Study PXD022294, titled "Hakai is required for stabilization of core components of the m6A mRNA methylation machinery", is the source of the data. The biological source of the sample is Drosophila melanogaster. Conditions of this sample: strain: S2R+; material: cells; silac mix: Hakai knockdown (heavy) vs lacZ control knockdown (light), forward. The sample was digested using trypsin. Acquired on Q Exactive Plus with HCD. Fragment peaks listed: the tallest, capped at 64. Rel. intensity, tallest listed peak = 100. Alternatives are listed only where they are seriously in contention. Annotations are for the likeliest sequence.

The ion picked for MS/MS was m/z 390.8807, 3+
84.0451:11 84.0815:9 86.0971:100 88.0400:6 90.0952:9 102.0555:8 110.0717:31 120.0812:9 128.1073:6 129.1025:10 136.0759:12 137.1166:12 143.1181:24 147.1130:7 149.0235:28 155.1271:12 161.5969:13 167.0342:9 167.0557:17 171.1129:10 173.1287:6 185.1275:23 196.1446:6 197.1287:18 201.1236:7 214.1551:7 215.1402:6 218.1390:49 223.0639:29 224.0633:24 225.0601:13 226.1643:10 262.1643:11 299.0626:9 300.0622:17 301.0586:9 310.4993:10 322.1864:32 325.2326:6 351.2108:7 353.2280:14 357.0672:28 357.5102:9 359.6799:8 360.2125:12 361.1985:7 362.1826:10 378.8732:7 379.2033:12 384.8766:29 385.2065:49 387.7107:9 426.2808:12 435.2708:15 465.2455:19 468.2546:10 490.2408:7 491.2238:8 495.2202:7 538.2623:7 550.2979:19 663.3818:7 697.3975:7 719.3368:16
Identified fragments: y1 at 185.13; y2 at 322.19; y2++ at 161.60; y3 at 435.27; y3++ at 218.14; y4 at 550.30; y5 at 663.38; y7++ at 465.25; y7+++ at 310.50; y6-H2O++ at 387.71; b3-H2O at 361.20; b3-NH3 at 362.18; b4-H2O at 490.24; b4-NH3 at 491.22; b6-NH3 at 719.34; b6-H2O++ at 359.68; a2 at 214.16; a3 at 351.21; precursor-H2O+++ at 384.88; precursor-NH3+++ at 385.21; HELD internal at 495.22; Imm-E-H2O at 84.05; Imm-L/I at 86.10; Imm-D at 88.04; Imm-E at 102.06; Imm-H at 110.07
Putative peptide: QLHELDLHR(+10) [very high]
Mods: a heavy SILAC label on R9
Molecular formula: C44[13C]6H81N13[15N]4O15
Theoretical neutral mass: 1169.6181 Da
Explained intensity: 53%
Backbone bonds with an ion: 6 of 8
Protein's organism: Drosophila melanogaster